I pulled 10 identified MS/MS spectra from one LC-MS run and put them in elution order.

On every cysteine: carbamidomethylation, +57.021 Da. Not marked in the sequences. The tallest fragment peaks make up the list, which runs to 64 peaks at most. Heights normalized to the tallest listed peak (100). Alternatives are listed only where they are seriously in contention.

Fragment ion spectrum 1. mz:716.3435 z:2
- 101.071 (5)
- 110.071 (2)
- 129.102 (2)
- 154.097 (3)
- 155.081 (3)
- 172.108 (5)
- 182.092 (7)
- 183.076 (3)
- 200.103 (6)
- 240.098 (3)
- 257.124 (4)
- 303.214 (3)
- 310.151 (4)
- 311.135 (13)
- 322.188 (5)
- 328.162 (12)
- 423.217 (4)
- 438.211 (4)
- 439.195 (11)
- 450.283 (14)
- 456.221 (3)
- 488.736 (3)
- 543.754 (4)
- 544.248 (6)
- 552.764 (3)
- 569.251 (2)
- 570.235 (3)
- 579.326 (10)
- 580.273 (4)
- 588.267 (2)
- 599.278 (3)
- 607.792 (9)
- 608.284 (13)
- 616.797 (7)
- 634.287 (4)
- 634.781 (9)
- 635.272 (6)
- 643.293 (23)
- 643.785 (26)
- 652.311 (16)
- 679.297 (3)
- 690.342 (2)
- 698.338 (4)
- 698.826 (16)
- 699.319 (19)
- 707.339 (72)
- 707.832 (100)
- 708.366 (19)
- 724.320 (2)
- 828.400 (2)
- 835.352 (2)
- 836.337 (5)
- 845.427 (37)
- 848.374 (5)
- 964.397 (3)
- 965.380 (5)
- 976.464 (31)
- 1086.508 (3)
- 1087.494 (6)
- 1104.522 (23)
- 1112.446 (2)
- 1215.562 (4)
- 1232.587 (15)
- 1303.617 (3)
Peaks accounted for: {"a1+": 101.071, "immonium H": 110.071, "y1-H2O+": 129.102, "a2+": 172.108, "b2-H2O+": 182.092, "b2-NH3+": 183.076, "b2+": 200.103, "internal QQ": 257.124, "y2+": 303.214, "b3-H2O+": 310.151, "b3-NH3+": 311.135, "b3+": 328.162, "y6++": 423.217, "b4-H2O+": 438.211, "b4-NH3+": 439.195, "y3+": 450.283, "b4+": 456.221, "y7++": 488.736, "y8-NH3++": 544.248, "y8++": 552.764, "b5-H2O+": 569.251, "b5-NH3+": 570.235, "y4+": 579.326, "y9-H2O++": 607.792, "y9-NH3++": 608.284, "y9++": 616.797, "b10-H2O++": 634.287, "b10-NH3++": 634.781, "b10++": 643.293, "y10++": 652.311, "precursor-H2O++": 707.339, "precursor-NH3++": 707.832, "y5+": 708.366, "b6+": 724.320, "y6-NH3+": 828.400, "b7-H2O+": 835.352, "b7-NH3+": 836.337, "y6+": 845.427, "b8-H2O+": 964.397, "b8-NH3+": 965.380, "y7+": 976.464, "y8-H2O+": 1086.508, "y8-NH3+": 1087.494, "y8+": 1104.522, "b9-NH3+": 1112.446, "y9-NH3+": 1215.562, "y9+": 1232.587, "y10+": 1303.617}
First choice: QAQQMHEEFRK
Reliability: confident
Elemental formula: C60H94N20O19S

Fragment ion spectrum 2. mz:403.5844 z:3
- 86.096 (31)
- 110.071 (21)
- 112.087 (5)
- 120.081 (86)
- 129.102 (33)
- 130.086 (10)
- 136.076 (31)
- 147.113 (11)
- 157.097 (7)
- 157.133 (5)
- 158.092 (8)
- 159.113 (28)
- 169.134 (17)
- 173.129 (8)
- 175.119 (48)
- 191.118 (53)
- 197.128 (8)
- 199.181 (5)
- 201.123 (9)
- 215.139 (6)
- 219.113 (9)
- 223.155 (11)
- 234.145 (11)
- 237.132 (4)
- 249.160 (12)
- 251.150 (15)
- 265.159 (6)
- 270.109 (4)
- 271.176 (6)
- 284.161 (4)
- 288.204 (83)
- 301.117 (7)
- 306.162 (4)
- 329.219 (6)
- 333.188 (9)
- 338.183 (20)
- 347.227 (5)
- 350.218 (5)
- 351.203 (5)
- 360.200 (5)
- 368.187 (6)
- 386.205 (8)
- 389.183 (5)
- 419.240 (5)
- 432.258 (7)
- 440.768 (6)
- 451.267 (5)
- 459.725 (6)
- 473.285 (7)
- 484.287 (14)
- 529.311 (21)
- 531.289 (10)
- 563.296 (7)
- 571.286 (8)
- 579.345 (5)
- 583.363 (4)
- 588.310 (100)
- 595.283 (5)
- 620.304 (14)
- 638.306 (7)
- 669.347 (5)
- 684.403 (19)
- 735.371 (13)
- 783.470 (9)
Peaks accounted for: {"immonium L/I": 86.096, "immonium H": 110.071, "y1-H2O+": 129.102, "y1-NH3+": 130.086, "y1+": 147.113, "y2+": 234.145, "b3+": 329.219, "y3+": 347.227, "y8-NH3++": 432.258, "y8++": 440.768, "y4+": 484.287, "y5+": 583.363, "y6+": 684.403, "y7+": 783.470}
First choice: KLSPVTVHISK
Reliability: confident
Elemental formula: C55H97N15O15

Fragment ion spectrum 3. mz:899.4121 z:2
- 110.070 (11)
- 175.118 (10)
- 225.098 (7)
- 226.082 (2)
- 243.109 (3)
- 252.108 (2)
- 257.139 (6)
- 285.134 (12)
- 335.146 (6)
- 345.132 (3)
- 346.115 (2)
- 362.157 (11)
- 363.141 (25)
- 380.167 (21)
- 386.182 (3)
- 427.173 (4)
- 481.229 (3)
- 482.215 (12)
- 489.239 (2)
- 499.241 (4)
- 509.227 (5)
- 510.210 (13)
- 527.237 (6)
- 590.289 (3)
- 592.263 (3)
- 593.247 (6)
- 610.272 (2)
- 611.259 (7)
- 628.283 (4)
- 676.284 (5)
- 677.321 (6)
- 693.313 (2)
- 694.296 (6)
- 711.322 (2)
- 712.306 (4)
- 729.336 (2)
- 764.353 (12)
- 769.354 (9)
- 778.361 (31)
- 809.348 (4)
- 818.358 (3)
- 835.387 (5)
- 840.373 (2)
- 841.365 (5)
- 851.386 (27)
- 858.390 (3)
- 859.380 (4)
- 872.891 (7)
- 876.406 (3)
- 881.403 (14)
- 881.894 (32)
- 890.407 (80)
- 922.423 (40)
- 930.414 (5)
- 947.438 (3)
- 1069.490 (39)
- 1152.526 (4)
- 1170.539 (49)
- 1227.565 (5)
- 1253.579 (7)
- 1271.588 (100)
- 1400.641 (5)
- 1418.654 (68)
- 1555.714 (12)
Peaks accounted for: {"immonium H": 110.070, "y1+": 175.118, "b2-H2O+": 225.098, "b2-NH3+": 226.082, "b2+": 243.109, "internal NH": 252.108, "internal HF-CO": 257.139, "internal HF": 285.134, "b3-H2O+": 362.157, "b3-NH3+": 363.141, "b3+": 380.167, "internal HFT": 386.182, "y4+": 489.239, "a4+": 499.241, "b4-H2O+": 509.227, "b4-NH3+": 510.210, "b4+": 527.237, "y5+": 590.289, "b5-H2O+": 610.272, "b5-NH3+": 611.259, "b5+": 628.283, "y6+": 677.321, "b6-H2O+": 711.322, "b6+": 729.336, "y7+": 764.353, "y14-H2O++": 769.354, "y14++": 778.361, "y15++": 835.387, "y8+": 851.386, "b7-H2O+": 858.390, "b7-NH3+": 859.380, "b7+": 876.406, "precursor-H2O++": 890.407, "y9+": 922.423, "b8-NH3+": 930.414, "b8+": 947.438, "y10+": 1069.490, "y11-H2O+": 1152.526, "y11+": 1170.539, "y12-H2O+": 1253.579, "y12+": 1271.588, "y13-H2O+": 1400.641, "y13+": 1418.654, "y14+": 1555.714}
First choice: QNHFTTFASSSTNAER
Reliability: confident
Elemental formula: C75H112N24O28

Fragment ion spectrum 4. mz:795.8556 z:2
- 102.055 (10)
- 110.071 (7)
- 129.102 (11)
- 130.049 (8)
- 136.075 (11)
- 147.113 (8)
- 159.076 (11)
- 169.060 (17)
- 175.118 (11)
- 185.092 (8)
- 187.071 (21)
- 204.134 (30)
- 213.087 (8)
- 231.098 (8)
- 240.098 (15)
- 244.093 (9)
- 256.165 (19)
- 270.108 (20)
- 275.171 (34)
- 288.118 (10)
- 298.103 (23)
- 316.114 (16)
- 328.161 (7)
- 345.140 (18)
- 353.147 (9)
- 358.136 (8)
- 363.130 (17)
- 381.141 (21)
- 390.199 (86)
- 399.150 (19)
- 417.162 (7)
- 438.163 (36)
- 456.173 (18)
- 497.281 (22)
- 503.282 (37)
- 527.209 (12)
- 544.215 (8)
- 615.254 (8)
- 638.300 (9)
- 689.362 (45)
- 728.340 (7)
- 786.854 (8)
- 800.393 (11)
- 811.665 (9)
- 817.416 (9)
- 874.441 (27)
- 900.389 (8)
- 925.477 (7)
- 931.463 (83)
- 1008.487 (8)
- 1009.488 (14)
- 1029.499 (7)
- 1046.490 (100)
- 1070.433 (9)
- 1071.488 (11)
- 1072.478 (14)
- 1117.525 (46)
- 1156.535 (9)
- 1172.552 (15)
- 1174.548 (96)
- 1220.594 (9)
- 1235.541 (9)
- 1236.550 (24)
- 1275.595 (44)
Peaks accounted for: {"a1+": 102.055, "y1-H2O+": 129.102, "y1+": 147.113, "a2+": 159.076, "b2-H2O+": 169.060, "b2+": 187.071, "y2+": 204.134, "internal ET-H2O": 213.087, "internal ET": 231.098, "internal GAD": 244.093, "y3+": 275.171, "a3+": 288.118, "b3-H2O+": 298.103, "b3+": 316.114, "internal GETG": 345.140, "internal DGGQ": 358.136, "y4+": 390.199, "b4-H2O+": 399.150, "b4+": 417.162, "b5-H2O+": 456.173, "y5+": 503.282, "b6-H2O+": 527.209, "y13++": 638.300, "y6+": 689.362, "precursor-H2O++": 786.854, "y7-NH3+": 800.393, "y7+": 817.416, "y8+": 874.441, "y9+": 931.463, "y10+": 1046.490, "y11+": 1117.525, "y12-H2O+": 1156.535, "y12+": 1174.548, "y13+": 1275.595}
First choice: EGETGADGGQWIDAGK
Reliability: confident
Elemental formula: C66H99N19O27

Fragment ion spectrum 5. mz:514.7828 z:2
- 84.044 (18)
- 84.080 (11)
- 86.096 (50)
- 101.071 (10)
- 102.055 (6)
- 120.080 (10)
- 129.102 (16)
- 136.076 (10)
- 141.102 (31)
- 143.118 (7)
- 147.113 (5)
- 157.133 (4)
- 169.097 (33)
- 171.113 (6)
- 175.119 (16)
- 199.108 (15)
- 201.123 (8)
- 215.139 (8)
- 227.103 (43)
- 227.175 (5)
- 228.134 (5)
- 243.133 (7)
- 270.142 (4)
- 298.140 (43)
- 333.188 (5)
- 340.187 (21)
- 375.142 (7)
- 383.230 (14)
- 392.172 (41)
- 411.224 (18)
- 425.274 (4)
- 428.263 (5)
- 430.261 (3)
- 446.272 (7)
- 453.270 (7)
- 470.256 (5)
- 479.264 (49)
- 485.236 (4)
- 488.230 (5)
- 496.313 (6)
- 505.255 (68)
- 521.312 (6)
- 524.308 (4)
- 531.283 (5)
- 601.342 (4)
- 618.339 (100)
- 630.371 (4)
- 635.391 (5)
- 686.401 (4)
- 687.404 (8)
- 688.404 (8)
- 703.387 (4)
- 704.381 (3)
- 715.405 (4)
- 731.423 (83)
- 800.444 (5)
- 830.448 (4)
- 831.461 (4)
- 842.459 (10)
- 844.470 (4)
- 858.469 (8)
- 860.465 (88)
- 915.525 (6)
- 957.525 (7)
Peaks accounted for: {"immonium E-H2O": 84.044, "immonium L/I": 86.096, "immonium E": 102.055, "a2+": 141.102, "internal LG-CO": 143.118, "b2+": 169.097, "internal LG": 171.113, "y1+": 175.119, "internal PE-CO": 199.108, "internal EI-CO": 215.139, "internal PE": 227.103, "internal II": 227.175, "internal EI": 243.133, "a3+": 270.142, "b3+": 298.140, "internal PEI": 340.187, "y3-NH3+": 375.142, "a4+": 383.230, "y3+": 392.172, "b4+": 411.224, "internal PEII": 453.270, "y8-H2O++": 470.256, "y8++": 479.264, "y4-NH3+": 488.230, "a5+": 496.313, "y4+": 505.255, "b5+": 524.308, "y5+": 618.339, "y6+": 731.423, "y7-H2O+": 842.459, "y7+": 860.465, "y8+": 957.525}
First choice: APEIILGCR
Reliability: confident
Elemental formula: C44H77N13O13S

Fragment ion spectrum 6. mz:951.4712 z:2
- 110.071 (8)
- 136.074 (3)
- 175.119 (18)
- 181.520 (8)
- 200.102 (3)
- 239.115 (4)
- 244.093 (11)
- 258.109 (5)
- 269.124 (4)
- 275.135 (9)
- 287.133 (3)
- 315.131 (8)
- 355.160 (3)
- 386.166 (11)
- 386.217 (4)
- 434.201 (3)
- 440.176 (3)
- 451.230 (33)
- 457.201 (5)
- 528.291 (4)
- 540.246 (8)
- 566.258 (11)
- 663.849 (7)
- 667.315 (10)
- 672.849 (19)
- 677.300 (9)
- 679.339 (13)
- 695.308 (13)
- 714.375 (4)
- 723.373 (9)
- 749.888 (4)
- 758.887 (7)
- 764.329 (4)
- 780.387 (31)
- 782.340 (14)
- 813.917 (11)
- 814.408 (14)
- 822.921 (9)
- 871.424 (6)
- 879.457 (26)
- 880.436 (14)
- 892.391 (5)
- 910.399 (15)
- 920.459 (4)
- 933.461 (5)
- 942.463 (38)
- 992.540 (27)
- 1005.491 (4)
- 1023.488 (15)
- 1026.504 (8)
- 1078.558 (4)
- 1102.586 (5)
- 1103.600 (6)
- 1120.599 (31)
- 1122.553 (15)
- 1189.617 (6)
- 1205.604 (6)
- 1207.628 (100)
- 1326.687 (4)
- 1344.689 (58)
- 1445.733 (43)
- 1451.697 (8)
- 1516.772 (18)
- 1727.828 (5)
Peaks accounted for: {"immonium H": 110.071, "y1+": 175.119, "internal QA": 200.102, "internal TH": 239.115, "internal DQ": 244.093, "b3+": 258.109, "y2-NH3+": 287.133, "internal ADQ": 315.131, "b4+": 386.166, "y3-NH3+": 434.201, "b5-NH3+": 440.176, "y3+": 451.230, "b5+": 457.201, "b6-H2O+": 540.246, "y4+": 566.258, "y11-H2O++": 663.849, "a7+": 667.315, "y11++": 672.849, "b7-H2O+": 677.300, "y5+": 679.339, "b7+": 695.308, "y12-H2O++": 714.375, "y12++": 723.373, "y13-H2O++": 749.888, "y13++": 758.887, "b8-H2O+": 764.329, "y6+": 780.387, "b8+": 782.340, "y14-H2O++": 813.917, "y14-NH3++": 814.408, "y14++": 822.921, "y15-H2O++": 871.424, "y7+": 879.457, "y15++": 880.436, "b9-H2O+": 892.391, "b9+": 910.399, "precursor-H2O++": 942.463, "y8+": 992.540, "b10+": 1023.488, "y9-H2O+": 1102.586, "y9+": 1120.599, "b11+": 1122.553, "y10-H2O+": 1189.617, "y10+": 1207.628, "y11-H2O+": 1326.687, "y11+": 1344.689, "y12+": 1445.733, "b14+": 1451.697, "y13+": 1516.772, "b16+": 1727.828}
First choice: AADQATHSQLVTLDFER
Reliability: confident
Elemental formula: C81H128N24O29

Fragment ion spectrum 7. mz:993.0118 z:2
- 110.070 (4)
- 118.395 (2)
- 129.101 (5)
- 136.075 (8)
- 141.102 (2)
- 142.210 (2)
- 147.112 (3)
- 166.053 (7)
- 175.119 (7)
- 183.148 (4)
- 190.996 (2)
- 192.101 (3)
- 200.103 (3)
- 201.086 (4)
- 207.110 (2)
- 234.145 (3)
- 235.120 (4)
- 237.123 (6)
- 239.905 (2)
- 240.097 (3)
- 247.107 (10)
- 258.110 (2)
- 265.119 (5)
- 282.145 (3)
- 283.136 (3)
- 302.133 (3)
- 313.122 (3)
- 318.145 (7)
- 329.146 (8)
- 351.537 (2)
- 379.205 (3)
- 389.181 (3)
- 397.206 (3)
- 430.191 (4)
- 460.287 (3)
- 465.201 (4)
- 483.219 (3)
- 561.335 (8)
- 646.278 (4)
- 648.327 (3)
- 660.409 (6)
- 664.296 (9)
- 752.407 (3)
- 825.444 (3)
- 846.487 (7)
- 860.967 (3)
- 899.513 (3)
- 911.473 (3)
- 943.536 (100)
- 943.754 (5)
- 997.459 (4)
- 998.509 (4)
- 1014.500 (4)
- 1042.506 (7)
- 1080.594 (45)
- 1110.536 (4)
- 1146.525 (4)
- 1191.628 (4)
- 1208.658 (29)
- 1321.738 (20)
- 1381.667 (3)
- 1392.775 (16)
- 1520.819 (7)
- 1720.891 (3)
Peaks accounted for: {"immonium H": 110.070, "immonium Y": 136.075, "y1+": 175.119, "internal QA": 200.103, "internal AE": 201.086, "internal HP": 235.120, "a2+": 237.123, "internal EQ-H2O": 240.097, "b2-H2O+": 247.107, "internal EQ": 258.110, "b2+": 265.119, "internal TAE": 302.133, "b3-H2O+": 318.145, "internal AEQ": 329.146, "internal TAEQ": 430.191, "y4+": 460.287, "b4+": 465.201, "y5+": 561.335, "b6-H2O+": 646.278, "y6+": 660.409, "b6+": 664.296, "y13-NH3++": 752.407, "y14++": 825.444, "y7+": 846.487, "y15++": 860.967, "y16++": 911.473, "y8+": 943.536, "a9+": 1014.500, "b9+": 1042.506, "y9+": 1080.594, "y10-NH3+": 1191.628, "y10+": 1208.658, "y11+": 1321.738, "y12+": 1392.775, "y13+": 1520.819, "y15+": 1720.891}
First choice: YTAEQALQHPWVTTLAR
Reliability: confident
Elemental formula: C90H137N25O26

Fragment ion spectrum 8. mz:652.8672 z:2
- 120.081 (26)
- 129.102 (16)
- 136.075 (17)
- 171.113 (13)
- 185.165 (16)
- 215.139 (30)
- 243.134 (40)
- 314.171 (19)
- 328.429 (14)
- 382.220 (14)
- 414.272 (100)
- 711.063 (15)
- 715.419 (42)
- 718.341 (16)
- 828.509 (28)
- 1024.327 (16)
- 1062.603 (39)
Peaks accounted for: {"y1-H2O+": 129.102, "immonium Y": 136.075, "internal AV": 171.113, "a2+": 215.139, "b2+": 243.134, "b3+": 314.171, "y4+": 414.272, "y7+": 715.419, "y8+": 828.509, "y10+": 1062.603}
First choice: IEAYLMAVPGLK
Reliability: fairly confident
Elemental formula: C61H101N13O16S

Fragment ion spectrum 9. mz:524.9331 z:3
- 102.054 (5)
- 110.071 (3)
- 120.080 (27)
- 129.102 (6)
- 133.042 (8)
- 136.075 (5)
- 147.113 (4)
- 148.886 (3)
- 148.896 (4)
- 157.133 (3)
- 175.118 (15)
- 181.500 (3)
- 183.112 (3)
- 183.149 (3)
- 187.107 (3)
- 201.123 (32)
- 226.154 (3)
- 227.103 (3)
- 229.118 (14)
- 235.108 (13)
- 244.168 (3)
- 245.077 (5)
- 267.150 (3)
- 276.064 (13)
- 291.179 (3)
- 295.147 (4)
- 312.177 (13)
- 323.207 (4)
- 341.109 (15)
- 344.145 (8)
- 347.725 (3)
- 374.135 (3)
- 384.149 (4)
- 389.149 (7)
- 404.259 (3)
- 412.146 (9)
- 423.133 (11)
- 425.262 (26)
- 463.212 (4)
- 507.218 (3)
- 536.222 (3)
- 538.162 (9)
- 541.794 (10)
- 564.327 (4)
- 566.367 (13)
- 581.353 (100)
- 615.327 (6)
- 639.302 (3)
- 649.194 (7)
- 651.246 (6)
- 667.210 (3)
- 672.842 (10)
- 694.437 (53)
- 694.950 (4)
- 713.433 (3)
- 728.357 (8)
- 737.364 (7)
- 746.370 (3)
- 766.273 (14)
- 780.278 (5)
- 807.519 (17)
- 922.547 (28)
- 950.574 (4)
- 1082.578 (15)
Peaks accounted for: {"immonium E": 102.054, "immonium H": 110.071, "immonium F": 120.080, "immonium C(cam)": 133.042, "y1+": 175.118, "a2+": 201.123, "b2+": 229.118, "internal ED": 245.077, "internal CD": 276.064, "y5++": 291.179, "y2-NH3+": 295.147, "y2+": 312.177, "b3+": 344.145, "y6++": 347.725, "internal CDL": 389.149, "y7++": 404.259, "internal DFC": 423.133, "y3+": 425.262, "internal DFCD": 538.162, "y9++": 541.794, "y5-NH3+": 564.327, "y5+": 581.353, "y10++": 615.327, "b5+": 651.246, "y11++": 672.842, "y6+": 694.437, "y12-H2O++": 728.357, "y12++": 737.364, "b6+": 766.273, "y7+": 807.519, "y8+": 922.547, "y9+": 1082.578}
First choice: VEDFCDLLGVLHR
Reliability: confident
Elemental formula: C69H109N19O21S

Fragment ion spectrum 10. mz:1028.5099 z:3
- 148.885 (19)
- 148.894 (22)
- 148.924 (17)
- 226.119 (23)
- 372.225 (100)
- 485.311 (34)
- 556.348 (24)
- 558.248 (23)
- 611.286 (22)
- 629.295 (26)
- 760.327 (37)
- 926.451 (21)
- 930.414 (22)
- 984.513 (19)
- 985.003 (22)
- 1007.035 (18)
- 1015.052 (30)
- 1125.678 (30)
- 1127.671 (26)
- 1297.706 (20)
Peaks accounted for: {"internal PQ": 226.119, "y3+": 372.225, "y4+": 485.311, "y5+": 556.348, "b5+": 558.248, "b6-H2O+": 611.286, "b6+": 629.295, "b7+": 760.327, "y12+": 1297.706}
First choice: SDQQVAMPLTQIDEETGEDIDVIALPQK
Reliability: fairly confident
Elemental formula: C131H215N33O50S

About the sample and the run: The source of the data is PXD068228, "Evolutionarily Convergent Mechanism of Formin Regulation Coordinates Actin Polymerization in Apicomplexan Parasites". The sample was obtained from Toxoplasma gondii ME49. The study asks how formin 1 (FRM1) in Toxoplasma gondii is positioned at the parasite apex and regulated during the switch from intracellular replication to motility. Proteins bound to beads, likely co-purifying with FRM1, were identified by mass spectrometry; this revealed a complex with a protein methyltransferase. Experimental condition: strain: ME49; extract: in-gel tryptic digest. For digestion, trypsin was used. The instrument was Orbitrap Eclipse.